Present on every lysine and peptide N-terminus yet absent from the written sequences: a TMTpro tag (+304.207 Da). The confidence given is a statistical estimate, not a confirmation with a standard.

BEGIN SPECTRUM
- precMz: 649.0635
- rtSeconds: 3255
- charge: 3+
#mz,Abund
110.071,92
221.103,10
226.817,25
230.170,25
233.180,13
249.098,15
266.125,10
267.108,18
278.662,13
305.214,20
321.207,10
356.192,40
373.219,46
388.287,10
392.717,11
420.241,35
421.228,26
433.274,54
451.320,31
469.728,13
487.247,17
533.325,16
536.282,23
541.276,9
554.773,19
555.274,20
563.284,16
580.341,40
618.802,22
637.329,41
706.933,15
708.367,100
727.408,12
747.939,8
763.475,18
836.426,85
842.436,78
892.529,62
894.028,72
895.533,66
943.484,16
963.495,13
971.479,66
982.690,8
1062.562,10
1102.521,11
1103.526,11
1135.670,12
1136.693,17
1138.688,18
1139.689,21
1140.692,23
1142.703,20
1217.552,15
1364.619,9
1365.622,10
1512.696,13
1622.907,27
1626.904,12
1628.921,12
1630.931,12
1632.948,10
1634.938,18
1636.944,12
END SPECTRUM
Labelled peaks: whole tag = 305.21; b1 = 420.24; y1 = 451.32; b2 = 533.33; y7 2+ = 706.93; b8 2+ = 747.94; y8 2+ = 763.48; b6 = 963.50; y3 = 982.69; b7 = 1062.56
Possible sequences:
- DLN[Deamidated]SEVVKK [50%]
Precursor neutral mass: 1944.169 Da

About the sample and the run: Protein cleavage by trypsin. Recorded on Orbitrap Fusion Lumos.